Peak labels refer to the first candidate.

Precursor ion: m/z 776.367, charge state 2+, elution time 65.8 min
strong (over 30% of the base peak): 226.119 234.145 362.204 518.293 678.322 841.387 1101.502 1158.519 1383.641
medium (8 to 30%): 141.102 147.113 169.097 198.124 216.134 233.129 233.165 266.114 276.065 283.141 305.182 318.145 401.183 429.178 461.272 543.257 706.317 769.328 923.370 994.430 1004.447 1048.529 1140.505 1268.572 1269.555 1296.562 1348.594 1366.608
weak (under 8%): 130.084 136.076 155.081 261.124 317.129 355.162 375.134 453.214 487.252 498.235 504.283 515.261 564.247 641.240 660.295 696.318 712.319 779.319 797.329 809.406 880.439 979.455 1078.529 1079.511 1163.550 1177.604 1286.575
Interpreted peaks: 147.113 y1 +K; 234.145 y2 +S; 305.182 y3 +A; 362.204 y4 +G; 461.272 y5 +V; 518.293 y6 +G; 678.322 y7 +C(cam); 841.387 y8 +Y; 1004.447 y9 +Y; 1101.502 y10 +P; 1158.519 y11 +G; 1286.575 y12 +Q; 1383.641 y13 +P; 169.097 b2 +PA; 130.084 y1-NH3; 216.134 y2-H2O; 1140.505 y11-H2O; 1268.572 y12-H2O; 1269.555 y12-NH3; 1366.608 y13-NH3; 141.102 a2; 155.081 int(GP); 198.124 int(PQ-CO); 226.119 int(PQ); 233.129 int(PY-CO); 261.124 int(PY); 283.141 int(PQG); 317.129 int(C(cam)GV); 318.145 int(GPY); 543.257 int(PQGPY); 641.240 int(PYYC(cam)G); 706.317 int(PQGPYY); 136.076 Y immonium
ID: PAPQGPYYC(cam)GVGASK
Probability: 0.99
Competing matches: none found
Calculated monoisotopic mass: 1550.7188 Da | Matched intensity: 75% | Bond coverage: 13 of 14 | Source protein: Glutamine synthetase (g.12758, A0A1B6FKB6) | Position in protein: 186-200 | Measured neutral mass: 1550.719 Da | Specificity: one end was not made by the enzyme

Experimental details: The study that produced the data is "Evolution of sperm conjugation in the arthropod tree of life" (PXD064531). Conditions of this sample: organism: Cuerna striata; material: spermatostyles (pooled from several males); extract: SDS-PAGE gel slice, in-gel tryptic digest; fraction: gel slice 3. Peptides were produced with trypsin as the protease. Acquisition was done on Orbitrap Fusion Lumos.